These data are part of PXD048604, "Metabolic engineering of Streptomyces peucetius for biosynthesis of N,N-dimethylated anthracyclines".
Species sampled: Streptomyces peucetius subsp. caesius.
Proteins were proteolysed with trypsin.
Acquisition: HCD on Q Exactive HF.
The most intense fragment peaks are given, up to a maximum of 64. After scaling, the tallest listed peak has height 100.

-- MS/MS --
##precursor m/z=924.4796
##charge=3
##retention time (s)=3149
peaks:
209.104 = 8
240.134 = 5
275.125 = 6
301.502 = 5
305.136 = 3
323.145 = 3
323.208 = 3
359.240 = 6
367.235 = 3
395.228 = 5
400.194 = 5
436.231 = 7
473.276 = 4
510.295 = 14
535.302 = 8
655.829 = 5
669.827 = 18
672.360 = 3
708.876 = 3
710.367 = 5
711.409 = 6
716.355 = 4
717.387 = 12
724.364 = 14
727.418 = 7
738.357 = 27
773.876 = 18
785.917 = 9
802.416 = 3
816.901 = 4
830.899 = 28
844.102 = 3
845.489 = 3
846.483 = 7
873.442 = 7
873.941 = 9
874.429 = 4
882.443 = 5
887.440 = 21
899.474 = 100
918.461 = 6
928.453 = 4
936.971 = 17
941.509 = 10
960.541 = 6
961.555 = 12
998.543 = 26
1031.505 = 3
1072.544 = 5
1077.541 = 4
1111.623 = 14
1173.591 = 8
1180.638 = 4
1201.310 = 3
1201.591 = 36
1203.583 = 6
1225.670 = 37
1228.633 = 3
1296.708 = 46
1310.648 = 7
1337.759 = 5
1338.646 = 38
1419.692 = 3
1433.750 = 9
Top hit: AGDRIVVTEMEHHANLVPWQELAR
Chance of being right: 0.99
Chemical formula: C121H191N37O36S; Calculated monoisotopic mass: 2770.3973 Da; Bond coverage: 13 of 23; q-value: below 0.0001
Labelled peaks:
| m/z | ion |
|---|---|
| 209.104 | int(HA) |
| 275.125 | int(HH) |
| 323.145 | int(HAN) |
| 359.240 | y3 |
| 400.194 | b4 |
| 436.231 | int(HANL) |
| 669.827 | b12^2 |
| 708.876 | y12-NH3^2 |
| 711.409 | b7 |
| 717.387 | y12^2 |
| 738.357 | b13^2 |
| 773.876 | b14^2 |
| 785.917 | y13^2 |
| 802.416 | y6 |
| 830.899 | b15^2 |
| 882.443 | y7-NH3 |
| 887.440 | b16^2 |
| 899.474 | y7 |
| 918.461 | precursor-H2O^3 |
| 928.453 | b17-NH3^2 |
| 936.971 | b17^2 |
| 941.509 | b9 |
| 998.543 | y8 |
| 1072.544 | b10 |
| 1111.623 | y9 |
| 1173.591 | a11 |
| 1201.591 | b11 |
| 1225.670 | y10 |
| 1296.708 | y11 |
| 1310.648 | a12 |
| 1338.646 | b12 |